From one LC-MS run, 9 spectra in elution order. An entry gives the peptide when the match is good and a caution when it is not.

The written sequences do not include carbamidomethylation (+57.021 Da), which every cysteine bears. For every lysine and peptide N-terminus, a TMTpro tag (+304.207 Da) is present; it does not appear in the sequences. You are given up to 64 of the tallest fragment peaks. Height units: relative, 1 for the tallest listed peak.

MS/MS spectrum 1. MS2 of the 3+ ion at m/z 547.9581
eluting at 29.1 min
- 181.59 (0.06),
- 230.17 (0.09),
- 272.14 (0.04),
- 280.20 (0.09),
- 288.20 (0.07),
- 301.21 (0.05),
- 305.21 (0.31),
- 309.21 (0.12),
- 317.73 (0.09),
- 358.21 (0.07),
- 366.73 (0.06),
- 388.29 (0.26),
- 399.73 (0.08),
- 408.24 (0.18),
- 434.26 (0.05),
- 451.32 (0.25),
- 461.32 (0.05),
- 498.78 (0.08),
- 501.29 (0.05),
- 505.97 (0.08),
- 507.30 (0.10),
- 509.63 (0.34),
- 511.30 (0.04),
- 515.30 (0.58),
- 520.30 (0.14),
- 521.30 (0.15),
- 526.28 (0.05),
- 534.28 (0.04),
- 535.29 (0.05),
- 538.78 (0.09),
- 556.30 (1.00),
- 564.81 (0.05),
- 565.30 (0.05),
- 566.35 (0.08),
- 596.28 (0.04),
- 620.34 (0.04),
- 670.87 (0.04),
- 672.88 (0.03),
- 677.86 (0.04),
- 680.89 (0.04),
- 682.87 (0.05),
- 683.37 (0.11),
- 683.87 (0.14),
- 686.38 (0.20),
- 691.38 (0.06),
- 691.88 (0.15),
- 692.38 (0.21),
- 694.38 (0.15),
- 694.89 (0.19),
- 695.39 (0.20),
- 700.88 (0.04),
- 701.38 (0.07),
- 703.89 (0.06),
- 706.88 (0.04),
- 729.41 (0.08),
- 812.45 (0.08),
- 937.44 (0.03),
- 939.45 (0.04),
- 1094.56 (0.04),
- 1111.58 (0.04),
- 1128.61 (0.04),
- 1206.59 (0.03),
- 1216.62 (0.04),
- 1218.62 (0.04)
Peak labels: 451.32 y1 | 566.35 y2 | 729.41 y3 | 461.32 b1 | 309.21 b2²⁺ | 366.73 b3²⁺ | 596.28 b6²⁺ | 812.45 y4-H3PO4 | 358.21 b3-NH3²⁺ | 408.24 b4-H3PO4²⁺ | 515.30 precursor-H3PO4³⁺ | 305.21 intact tag
First choice: RRDT[+79.9663]YDK 98%
Formula: C55[13C]14H115N16[15N]4O23P | Backbone bonds with an ion: 6 of 6 | Source protein: Serine/arginine-rich splicing factor 1 (PF3D7_0517300, Q8I3T5) | Taxon: Plasmodium falciparum

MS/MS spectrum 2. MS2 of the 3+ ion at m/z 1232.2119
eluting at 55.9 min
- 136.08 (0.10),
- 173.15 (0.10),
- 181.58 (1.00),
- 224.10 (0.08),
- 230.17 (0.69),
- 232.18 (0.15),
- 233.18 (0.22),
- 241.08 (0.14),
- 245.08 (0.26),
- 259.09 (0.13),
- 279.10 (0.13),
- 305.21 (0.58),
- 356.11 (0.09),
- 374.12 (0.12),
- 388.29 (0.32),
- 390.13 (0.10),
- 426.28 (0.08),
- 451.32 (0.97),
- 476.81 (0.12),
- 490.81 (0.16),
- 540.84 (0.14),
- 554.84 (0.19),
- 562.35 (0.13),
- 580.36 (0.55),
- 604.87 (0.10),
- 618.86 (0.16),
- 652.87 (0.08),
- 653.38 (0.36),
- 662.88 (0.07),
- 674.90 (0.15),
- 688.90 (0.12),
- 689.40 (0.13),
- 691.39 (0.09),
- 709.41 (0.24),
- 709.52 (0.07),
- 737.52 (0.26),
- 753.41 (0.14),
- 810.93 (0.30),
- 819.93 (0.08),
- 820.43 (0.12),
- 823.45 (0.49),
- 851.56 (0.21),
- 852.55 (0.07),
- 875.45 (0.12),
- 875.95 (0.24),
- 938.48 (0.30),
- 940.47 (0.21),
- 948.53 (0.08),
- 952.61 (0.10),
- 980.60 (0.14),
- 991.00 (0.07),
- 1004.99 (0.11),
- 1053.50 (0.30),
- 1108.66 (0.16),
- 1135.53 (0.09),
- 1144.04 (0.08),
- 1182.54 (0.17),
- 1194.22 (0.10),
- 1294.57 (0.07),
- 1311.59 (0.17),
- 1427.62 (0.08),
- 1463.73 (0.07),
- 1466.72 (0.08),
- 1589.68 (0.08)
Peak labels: 451.32 y1 | 580.36 y2 | 709.41 y3 | 823.45 y4 | 938.48 y5 | 1053.50 y6 | 1182.54 y7 | 1311.59 y8 | 1589.68 y10 | 737.52 b1 | 851.56 b2 | 426.28 b2²⁺ | 980.60 b3 | 490.81 b3²⁺ | 1108.66 b4 | 554.84 b4²⁺ | 618.86 b5²⁺ | 562.35 y2-H2O | 691.39 y3-H2O | 1294.57 y8-NH3 | 653.38 b6-H3PO4²⁺ | 688.90 b7-H3PO4²⁺ | 753.41 b8-H3PO4²⁺ | 810.93 b9-H3PO4²⁺ | 875.45 b10-H3PO4²⁺ | 709.52 a1 | 952.61 a3 | 241.08 EE-H2O internal | 245.08 ED internal | 259.09 EE internal | 279.10 YD internal | 356.11 EDE-H2O internal | 374.12 EDE internal | 136.08 imm. Y | 305.21 intact tag | 689.40 b7-H3PO4²⁺+i | 875.95 b10-H3PO4²⁺+i
First choice: KNEQQS[+79.9663]AEDEEEYDEEDDNEEK 99%
Formula: C130[13C]21H232N31[15N]6O67P | Backbone bonds with an ion: 14 of 21 | Source protein: Translation initiation factor SUI1, putative (PF3D7_0813600, Q8IAX2) | Taxon: Plasmodium falciparum

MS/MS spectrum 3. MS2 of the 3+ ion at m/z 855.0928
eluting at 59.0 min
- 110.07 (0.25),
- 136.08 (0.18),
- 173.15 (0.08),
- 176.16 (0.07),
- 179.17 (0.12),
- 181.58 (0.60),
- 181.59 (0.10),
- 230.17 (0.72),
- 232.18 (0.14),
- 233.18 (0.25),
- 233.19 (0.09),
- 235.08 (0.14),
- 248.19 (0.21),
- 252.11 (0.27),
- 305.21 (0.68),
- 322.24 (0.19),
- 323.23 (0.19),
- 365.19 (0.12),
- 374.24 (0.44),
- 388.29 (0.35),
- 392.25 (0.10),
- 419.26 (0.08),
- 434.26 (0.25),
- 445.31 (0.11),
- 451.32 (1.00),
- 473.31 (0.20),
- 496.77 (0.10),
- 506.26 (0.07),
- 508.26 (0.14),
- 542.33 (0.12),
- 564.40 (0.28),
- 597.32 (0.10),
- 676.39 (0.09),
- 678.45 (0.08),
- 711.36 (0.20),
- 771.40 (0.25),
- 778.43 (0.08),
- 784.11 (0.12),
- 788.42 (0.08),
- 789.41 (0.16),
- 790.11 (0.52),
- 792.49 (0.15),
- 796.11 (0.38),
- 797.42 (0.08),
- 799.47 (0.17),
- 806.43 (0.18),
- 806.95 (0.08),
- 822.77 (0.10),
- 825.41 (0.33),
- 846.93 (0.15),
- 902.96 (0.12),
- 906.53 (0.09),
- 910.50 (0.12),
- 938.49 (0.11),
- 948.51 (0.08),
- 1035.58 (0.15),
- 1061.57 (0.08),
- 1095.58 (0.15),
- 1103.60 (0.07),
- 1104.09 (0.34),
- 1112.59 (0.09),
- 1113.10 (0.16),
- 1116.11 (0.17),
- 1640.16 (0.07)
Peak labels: 451.32 y1 | 564.40 y2 | 678.45 y3 | 792.49 y4 | 906.53 y5 | 1035.58 y6 | 473.31 b2-H3PO4 | 305.21 intact tag
First choice: S[+79.9663]VS[+79.9663]NDKEENNNLK 99%
Formula: C83[13C]21H176N22[15N]6O41P2 | Backbone bonds with an ion: 6 of 12 | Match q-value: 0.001 | Source protein: Helicase SKI2W, putative (PF3D7_0909900, Q8I353) | Taxon: Plasmodium falciparum

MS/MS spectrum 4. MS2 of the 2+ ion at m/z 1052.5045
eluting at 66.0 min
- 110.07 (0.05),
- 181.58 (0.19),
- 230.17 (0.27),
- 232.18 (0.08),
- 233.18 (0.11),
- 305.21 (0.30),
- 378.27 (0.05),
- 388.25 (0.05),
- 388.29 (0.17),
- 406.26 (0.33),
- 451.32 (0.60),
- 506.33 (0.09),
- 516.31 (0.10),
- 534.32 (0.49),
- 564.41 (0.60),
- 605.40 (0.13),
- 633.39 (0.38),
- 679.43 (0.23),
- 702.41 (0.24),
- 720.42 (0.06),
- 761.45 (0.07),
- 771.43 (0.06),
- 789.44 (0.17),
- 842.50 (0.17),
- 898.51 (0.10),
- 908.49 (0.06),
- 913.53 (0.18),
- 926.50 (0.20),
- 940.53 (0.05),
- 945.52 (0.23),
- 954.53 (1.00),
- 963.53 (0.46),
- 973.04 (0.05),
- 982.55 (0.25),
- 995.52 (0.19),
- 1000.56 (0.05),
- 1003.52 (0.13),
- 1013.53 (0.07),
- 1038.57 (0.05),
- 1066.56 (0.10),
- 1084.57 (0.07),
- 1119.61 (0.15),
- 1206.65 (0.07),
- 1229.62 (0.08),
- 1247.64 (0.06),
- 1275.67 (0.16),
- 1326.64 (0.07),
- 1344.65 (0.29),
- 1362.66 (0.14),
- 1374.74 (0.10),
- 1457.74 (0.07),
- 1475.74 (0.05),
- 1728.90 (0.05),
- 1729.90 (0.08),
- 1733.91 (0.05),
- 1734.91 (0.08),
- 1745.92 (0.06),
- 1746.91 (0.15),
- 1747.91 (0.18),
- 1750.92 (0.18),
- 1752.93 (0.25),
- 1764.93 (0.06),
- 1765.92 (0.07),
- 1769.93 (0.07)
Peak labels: 451.32 y1 | 564.41 y2 | 679.43 y3 | 842.50 y4 | 913.53 y5 | 406.26 b1 | 534.32 b2 | 633.39 b3 | 720.42 b4 | 982.55 y6-H3PO4 | 1119.61 y7-H3PO4 | 516.31 b2-H2O | 702.41 b4-H2O | 789.44 b5-H3PO4 | 926.50 b6-H3PO4 | 378.27 a1 | 506.33 a2 | 605.40 a3 | 1003.52 precursor-H3PO4²⁺ | 110.07 imm. H | 305.21 intact tag
First choice: TQVSS[+79.9663]HS[+79.9663]AYDLK 65%; TQVS[+79.9663]SHS[+79.9663]AYDLK 35%
The fragments leave the site open.
Source protein: Trophozoite stage antigen (PF3D7_0318700, Q9NDU5) | Taxon: Plasmodium falciparum

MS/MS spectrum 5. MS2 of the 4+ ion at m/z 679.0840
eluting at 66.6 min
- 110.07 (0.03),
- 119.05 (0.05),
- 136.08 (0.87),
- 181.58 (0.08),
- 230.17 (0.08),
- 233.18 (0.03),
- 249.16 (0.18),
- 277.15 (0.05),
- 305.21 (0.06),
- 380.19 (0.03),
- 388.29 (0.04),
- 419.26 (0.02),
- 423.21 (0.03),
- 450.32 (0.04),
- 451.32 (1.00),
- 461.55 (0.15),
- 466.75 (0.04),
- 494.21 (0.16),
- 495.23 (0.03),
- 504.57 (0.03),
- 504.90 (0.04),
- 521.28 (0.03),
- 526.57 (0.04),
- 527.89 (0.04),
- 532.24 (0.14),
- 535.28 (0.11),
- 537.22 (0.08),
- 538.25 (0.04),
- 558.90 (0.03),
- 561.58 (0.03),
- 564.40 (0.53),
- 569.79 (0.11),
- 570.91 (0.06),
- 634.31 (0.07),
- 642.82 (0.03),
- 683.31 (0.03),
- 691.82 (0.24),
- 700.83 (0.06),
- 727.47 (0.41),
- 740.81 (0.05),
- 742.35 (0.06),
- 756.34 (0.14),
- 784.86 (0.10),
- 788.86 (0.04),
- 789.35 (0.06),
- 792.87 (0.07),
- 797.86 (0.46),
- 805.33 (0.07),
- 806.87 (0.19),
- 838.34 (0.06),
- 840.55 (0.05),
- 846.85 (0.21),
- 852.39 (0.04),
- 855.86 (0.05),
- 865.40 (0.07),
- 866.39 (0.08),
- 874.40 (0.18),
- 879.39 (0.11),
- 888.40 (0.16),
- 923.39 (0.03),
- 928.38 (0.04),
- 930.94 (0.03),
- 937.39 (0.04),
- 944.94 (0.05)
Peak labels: 451.32 y1 | 564.40 y2 | 727.47 y3 | 840.55 y4 | 419.26 b1 | 466.75 b5²⁺ | 535.28 b6²⁺ | 740.81 b9²⁺ | 494.21 b9³⁺ | 805.33 b10²⁺ | 537.22 b10³⁺ | 855.86 b11²⁺ | 570.91 b11³⁺ | 937.39 b12²⁺ | 569.79 b7-H3PO4²⁺ | 634.31 b8-H3PO4²⁺ | 691.82 b9-H3PO4²⁺ | 756.34 b10-H3PO4²⁺ | 806.87 b11-H3PO4²⁺ | 846.85 b11-H2O²⁺ | 888.40 b12-H3PO4²⁺ | 928.38 b12-H2O²⁺ | 944.94 b13-H3PO4²⁺ | 249.16 YI-CO internal | 277.15 YI internal | 110.07 imm. H | 136.08 imm. Y | 305.21 intact tag
First choice: NNERNHS[+79.9663]EDETYIYIK 99%
Formula: C102[13C]14H180N27[15N]4O41P | Backbone bonds with an ion: 10 of 15 | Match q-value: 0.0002 | Source protein: Uncharacterized protein (PF3D7_1019100, Q8IJL1) | Taxon: Plasmodium falciparum

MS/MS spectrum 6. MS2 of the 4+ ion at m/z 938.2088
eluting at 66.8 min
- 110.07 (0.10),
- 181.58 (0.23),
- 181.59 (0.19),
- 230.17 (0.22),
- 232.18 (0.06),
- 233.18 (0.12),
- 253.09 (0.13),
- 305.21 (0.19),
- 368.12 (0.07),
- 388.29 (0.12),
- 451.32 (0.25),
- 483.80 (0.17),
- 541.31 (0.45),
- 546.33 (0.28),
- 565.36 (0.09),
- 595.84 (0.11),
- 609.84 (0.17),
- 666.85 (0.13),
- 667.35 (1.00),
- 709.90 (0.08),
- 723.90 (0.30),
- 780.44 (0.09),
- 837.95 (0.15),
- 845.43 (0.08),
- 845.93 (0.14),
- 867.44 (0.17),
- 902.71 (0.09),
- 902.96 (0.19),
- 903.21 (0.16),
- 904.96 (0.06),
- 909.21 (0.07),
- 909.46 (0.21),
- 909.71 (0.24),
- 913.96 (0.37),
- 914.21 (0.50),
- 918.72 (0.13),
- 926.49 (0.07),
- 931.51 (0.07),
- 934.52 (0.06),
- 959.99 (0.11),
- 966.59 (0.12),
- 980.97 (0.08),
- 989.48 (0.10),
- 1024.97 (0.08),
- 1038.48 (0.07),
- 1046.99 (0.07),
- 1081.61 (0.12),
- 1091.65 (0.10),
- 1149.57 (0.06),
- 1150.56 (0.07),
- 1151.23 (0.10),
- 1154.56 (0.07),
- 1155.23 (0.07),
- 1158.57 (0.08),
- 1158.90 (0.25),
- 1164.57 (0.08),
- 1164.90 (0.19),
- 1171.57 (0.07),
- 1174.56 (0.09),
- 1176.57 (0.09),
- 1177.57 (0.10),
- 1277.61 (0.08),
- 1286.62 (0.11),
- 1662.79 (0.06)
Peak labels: 451.32 y1 | 565.36 y2 | 1091.65 y6 | 546.33 y6²⁺ | 966.59 b3 | 483.80 b3²⁺ | 1081.61 b4 | 541.31 b4²⁺ | 609.84 b5²⁺ | 667.35 b6²⁺ | 723.90 b7²⁺ | 780.44 b8²⁺ | 837.95 b9²⁺ | 959.99 b11²⁺ | 867.44 y12-H3PO4²⁺ | 989.48 y14-H3PO4²⁺ | 1046.99 y15-H3PO4²⁺ | 253.09 DH internal | 368.12 DDH internal | 110.07 imm. H | 305.21 intact tag
First choice: KNDDHDIIDEDTS[+79.9663]NNEDLERQNK 75%; KNDDHDIIDEDT[+79.9663]SNNEDLERQNK 25%
The fragments leave the site open.
Source protein: Uncharacterized protein (PF3D7_1025400, Q8IJF0) | Taxon: Plasmodium falciparum

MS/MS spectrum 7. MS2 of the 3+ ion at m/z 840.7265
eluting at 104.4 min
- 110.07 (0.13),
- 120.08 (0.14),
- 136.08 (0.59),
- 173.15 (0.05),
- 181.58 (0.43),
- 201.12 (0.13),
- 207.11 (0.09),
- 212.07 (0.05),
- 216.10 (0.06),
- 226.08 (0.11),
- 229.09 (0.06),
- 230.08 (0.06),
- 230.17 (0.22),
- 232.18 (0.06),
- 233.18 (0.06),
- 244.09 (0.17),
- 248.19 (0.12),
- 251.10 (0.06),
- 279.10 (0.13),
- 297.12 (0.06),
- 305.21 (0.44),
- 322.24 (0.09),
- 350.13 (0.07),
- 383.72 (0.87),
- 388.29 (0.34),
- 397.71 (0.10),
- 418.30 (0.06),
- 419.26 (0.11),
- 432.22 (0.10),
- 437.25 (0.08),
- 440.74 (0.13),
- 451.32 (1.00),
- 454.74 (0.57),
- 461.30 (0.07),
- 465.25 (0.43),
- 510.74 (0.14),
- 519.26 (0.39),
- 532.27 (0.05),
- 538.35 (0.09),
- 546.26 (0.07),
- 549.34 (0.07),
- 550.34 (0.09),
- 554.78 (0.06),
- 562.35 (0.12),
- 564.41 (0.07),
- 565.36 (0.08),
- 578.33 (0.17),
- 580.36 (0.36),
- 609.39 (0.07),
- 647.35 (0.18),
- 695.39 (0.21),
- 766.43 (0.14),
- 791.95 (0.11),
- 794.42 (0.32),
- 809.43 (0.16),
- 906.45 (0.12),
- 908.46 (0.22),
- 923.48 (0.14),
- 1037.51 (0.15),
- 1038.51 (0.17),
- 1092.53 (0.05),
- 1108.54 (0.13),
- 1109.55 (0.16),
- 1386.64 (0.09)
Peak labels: 451.32 y1 | 580.36 y2 | 695.39 y3 | 809.43 y4 | 923.48 y5 | 465.25 b1 | 578.33 b2 | 562.35 y2-H2O | 906.45 y5-NH3 | 647.35 b3-H3PO4 | 794.42 b4-H3PO4 | 908.46 b5-H3PO4 | 1037.51 b6-H3PO4 | 1108.54 b7-H3PO4 | 1386.64 b9-H3PO4 | 437.25 a1 | 550.34 a2 | 216.10 NE-CO internal | 226.08 NE-H2O internal | 229.09 NN internal | 230.08 ND internal | 244.09 NE internal | 251.10 YD-CO internal | 279.10 YD internal | 350.13 AYD internal | 120.08 imm. F | 136.08 imm. Y | 305.21 intact tag | 1038.51 b6-H3PO4+i | 1109.55 b7-H3PO4+i
First choice: CIS[+79.9663]FNEAYDLNNDEK 99%
Formula: C93[13C]14H165N22[15N]4O39PS | Backbone bonds with an ion: 7 of 14 | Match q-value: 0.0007 | Source protein: Protein transport protein SEC7, putative (PF3D7_1442900, Q8IL42) | Taxon: Plasmodium falciparum

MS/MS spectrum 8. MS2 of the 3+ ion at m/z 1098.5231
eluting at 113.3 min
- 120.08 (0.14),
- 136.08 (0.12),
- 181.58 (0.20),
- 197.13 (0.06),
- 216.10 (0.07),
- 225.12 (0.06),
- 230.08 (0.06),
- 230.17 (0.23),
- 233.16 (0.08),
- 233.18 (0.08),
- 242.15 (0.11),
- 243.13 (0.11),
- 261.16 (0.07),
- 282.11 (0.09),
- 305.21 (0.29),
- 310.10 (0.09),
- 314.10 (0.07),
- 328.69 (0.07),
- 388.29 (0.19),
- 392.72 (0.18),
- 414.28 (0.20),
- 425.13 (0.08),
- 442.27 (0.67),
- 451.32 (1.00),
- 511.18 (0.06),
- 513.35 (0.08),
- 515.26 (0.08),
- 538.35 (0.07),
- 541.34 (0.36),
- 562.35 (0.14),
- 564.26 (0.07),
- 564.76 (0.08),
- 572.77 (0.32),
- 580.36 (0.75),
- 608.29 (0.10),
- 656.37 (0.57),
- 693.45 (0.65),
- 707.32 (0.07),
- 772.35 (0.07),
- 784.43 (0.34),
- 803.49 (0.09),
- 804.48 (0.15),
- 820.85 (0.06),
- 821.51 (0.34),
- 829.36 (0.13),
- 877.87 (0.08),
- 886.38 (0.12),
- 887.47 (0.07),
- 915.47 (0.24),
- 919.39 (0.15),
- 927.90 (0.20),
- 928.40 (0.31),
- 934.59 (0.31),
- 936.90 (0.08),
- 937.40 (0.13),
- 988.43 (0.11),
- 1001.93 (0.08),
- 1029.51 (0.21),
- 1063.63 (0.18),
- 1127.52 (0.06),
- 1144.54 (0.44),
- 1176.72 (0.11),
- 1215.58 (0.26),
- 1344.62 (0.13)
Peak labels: 451.32 y1 | 580.36 y2 | 693.45 y3 | 821.51 y4 | 934.59 y5 | 1063.63 y6 | 1176.72 y7 | 442.27 b1 | 541.34 b2 | 656.37 b3 | 328.69 b3²⁺ | 784.43 b4 | 392.72 b4²⁺ | 915.47 b5 | 1029.51 b6 | 515.26 b6²⁺ | 1144.54 b7 | 572.77 b7²⁺ | 1215.58 b8 | 608.29 b8²⁺ | 1344.62 b9 | 562.35 y2-H2O | 803.49 y4-H2O | 804.48 y4-NH3 | 1127.52 b7-NH3 | 564.26 b7-NH3²⁺ | 707.32 b10-H3PO4²⁺ | 829.36 b12-H3PO4²⁺ | 886.38 b13-H3PO4²⁺ | 936.90 b14-H3PO4²⁺ | 414.28 a1 | 513.35 a2 | 887.47 a5 | 216.10 NT internal | 225.12 LE-H2O internal | 230.08 ND internal | 233.16 FL-CO internal | 242.15 LQ internal | 243.13 LE internal | 261.16 FL internal | 120.08 imm. F | 305.21 intact tag | 564.76 b7-NH3²⁺+i | 937.40 b14-H3PO4²⁺+i
First choice: HVDQMNDAES[+79.9663]EDNTFLELQLEK 99%
Formula: C125[13C]14H220N31[15N]4O52PS | Backbone bonds with an ion: 16 of 21 | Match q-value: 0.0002 | Source protein: Uncharacterized protein (PF3D7_0710200, Q8IBY8) | Taxon: Plasmodium falciparum

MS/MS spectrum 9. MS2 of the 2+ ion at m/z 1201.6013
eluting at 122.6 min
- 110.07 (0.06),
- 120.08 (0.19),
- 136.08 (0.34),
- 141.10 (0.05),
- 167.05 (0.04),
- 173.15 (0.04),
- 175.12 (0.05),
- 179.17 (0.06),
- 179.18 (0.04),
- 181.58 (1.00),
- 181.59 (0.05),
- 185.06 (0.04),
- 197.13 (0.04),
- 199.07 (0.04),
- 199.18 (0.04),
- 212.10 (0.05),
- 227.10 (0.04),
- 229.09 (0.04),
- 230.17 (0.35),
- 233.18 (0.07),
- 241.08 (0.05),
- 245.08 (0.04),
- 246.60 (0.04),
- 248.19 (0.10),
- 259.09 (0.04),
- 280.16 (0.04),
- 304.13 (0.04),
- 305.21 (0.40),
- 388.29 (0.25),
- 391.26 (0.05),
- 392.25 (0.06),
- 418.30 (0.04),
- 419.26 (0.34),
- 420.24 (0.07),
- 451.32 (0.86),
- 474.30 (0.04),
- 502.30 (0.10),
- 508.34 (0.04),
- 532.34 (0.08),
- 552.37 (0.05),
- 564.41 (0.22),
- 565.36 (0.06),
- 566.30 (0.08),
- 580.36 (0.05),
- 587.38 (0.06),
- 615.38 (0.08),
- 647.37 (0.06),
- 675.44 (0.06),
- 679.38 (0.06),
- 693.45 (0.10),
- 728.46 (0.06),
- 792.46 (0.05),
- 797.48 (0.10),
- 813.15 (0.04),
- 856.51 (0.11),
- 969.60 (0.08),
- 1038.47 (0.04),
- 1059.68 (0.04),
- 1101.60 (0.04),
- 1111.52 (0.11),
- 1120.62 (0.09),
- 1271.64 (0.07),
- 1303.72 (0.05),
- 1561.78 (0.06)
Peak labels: 451.32 y1 | 564.41 y2 | 693.45 y3 | 856.51 y4 | 969.60 y5 | 419.26 b1 | 566.30 b2 | 679.38 b3 | 792.46 b4 | 675.44 y3-H2O | 502.30 b2-CH4SO | 615.38 b3-CH4SO | 728.46 b4-CH4SO | 391.26 a1 | 136.08 imm. Y | 305.21 intact tag
First choice: NM[+15.9949]LLS[+79.9663]EESELYEIK 55%; NM[+15.9949]LLSEES[+79.9663]ELYEIK 45%
The fragments leave the site open.
Source protein: Uncharacterized protein (PF3D7_1003000, Q8IK06) | Taxon: Plasmodium falciparum

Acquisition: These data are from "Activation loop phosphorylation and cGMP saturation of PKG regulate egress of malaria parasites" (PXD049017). The specimen is from Plasmodium falciparum 3D7. Protein cleavage by trypsin. Instrument used: Orbitrap Eclipse. Fragmentation used: HCD.